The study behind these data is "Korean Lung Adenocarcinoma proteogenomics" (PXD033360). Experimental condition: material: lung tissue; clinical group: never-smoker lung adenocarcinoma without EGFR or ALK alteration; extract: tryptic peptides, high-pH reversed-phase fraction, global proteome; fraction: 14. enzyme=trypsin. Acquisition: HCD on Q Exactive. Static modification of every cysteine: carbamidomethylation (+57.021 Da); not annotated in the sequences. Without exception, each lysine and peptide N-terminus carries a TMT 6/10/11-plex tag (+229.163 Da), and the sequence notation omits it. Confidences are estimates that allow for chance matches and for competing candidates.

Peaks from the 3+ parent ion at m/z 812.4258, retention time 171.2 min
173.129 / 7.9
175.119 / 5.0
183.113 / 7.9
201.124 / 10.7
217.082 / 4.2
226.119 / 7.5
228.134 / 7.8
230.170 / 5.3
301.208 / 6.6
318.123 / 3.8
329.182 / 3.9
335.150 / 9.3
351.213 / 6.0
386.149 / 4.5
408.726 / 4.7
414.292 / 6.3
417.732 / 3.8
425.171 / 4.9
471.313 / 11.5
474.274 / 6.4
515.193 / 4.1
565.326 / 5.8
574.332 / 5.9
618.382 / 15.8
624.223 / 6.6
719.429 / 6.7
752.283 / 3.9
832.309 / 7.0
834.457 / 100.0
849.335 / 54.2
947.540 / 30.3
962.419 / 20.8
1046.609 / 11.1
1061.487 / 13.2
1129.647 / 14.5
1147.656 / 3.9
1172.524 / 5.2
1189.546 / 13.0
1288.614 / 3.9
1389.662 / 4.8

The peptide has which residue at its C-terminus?
It is arginine (R).

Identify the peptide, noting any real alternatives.
ALGFTDIVTVQVLPQCECR (0.99)

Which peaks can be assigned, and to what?
173.129 -> VT-CO internal; 175.119 -> y(1); 183.113 -> VT-H2O internal; 201.124 -> VT internal; 217.082 -> TD internal; 226.119 -> PQ internal; 228.134 -> VQ internal; 230.170 -> cleaved tag; 301.208 -> b(1); 318.123 -> y(2)-NH3; 329.182 -> TVQ internal; 335.150 -> y(2); 386.149 -> PQC internal; 414.292 -> b(2); 425.171 -> y(6)²⁺; 471.313 -> b(3); 515.193 -> PQCE internal; 618.382 -> b(4); 624.223 -> y(4); 719.429 -> b(5); 752.283 -> y(5); 832.309 -> y(6)-NH3; 834.457 -> b(6); 849.335 -> y(6); 947.540 -> b(7); 962.419 -> y(7); 1046.609 -> b(8); 1061.487 -> y(8); 1129.647 -> b(9)-H2O; 1147.656 -> b(9); 1172.524 -> y(9)-NH3; 1189.546 -> y(9); 1288.614 -> y(10); 1389.662 -> y(11)

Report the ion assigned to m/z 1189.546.
m/z 1189.546 = y(9); the last 9 residues (QVLPQCECR), charge 1+.

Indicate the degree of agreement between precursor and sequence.
From the calculated m/z, 812.4257, an error of +0.2 ppm follows.

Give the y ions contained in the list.
y1, y2, y4, y5, y6, y7, y8, y9, y10 and y11.

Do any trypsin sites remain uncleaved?
None present.